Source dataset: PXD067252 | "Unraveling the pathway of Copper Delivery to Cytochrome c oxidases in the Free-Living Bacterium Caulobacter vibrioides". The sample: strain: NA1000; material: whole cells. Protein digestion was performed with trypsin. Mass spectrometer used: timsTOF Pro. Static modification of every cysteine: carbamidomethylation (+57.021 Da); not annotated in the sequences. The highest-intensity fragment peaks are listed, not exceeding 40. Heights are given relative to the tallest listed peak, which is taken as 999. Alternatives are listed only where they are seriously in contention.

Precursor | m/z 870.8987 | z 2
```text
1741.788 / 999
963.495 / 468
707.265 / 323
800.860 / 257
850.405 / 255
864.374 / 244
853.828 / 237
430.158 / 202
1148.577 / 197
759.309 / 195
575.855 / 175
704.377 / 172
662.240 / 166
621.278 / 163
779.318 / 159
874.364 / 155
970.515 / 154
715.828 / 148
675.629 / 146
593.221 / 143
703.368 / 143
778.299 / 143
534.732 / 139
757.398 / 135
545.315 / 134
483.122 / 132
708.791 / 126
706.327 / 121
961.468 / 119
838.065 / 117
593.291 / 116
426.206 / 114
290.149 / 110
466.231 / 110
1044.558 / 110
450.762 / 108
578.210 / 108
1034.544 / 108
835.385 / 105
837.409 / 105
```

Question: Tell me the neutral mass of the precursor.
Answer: Computed: 1739.783 Da. Method: (m/z − 1.00728) × 2.

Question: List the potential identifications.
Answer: AAGDDYNAIM(+15.99)ASALADR
Confidence: 99%

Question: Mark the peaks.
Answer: y2 290.149, b5 430.158, b6 593.221, y7 703.368, b7 707.265, b8 778.299, y16²⁺ 835.385, y8 850.405, b9-NH3 874.364, y9 963.495, y10 1034.544, y11 1148.577

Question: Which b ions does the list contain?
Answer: b5, b6, b7 and b8.